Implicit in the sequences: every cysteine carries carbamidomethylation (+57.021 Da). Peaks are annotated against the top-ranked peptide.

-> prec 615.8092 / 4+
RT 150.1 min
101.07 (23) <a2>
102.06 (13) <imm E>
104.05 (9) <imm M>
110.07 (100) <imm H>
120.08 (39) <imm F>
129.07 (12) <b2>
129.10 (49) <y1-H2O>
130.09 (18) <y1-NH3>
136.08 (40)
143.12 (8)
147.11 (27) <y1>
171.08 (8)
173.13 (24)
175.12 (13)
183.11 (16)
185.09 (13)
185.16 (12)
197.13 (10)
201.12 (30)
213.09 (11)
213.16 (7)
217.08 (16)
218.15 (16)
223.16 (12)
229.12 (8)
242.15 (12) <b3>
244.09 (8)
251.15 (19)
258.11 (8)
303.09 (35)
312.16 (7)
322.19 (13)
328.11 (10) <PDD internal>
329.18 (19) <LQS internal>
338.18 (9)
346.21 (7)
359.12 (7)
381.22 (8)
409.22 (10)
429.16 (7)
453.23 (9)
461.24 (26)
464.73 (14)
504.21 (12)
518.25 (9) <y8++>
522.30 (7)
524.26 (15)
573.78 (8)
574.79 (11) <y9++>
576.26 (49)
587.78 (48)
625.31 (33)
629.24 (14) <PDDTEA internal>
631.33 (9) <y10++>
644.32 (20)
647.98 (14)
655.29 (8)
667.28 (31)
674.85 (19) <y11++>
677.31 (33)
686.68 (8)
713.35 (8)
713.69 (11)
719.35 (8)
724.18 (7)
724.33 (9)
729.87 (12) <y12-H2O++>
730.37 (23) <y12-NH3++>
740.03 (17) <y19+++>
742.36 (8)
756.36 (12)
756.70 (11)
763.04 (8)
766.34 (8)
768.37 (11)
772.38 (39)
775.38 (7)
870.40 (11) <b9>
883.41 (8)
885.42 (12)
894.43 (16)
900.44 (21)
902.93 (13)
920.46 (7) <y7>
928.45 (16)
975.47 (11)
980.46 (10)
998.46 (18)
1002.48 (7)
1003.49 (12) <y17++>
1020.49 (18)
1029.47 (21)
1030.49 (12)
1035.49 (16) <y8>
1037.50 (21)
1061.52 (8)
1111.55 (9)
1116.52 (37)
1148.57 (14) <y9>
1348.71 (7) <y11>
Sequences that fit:
  GALPDDTEALQSLIDTHKEFMK isolated at M+1 (90%)
PTMs: none
Calculated monoisotopic mass: 2458.2050 Da
Cleavages seen: 10 of 21
Protein's organism: Homo sapiens
Measured neutral mass: 2459.208 Da (M+1 peak)
Stretches of unproven order: G1-A2, P4-D5, D6-A9, L10-Q11, T16-M21

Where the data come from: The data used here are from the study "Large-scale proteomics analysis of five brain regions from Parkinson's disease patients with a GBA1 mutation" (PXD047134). Taxonomy: Homo sapiens. Experimental condition: material: brain tissue; clinical group: idiopathic Parkinson's disease. Digestion enzyme: trypsin. Instrument: Q Exactive HF; fragmentation: HCD.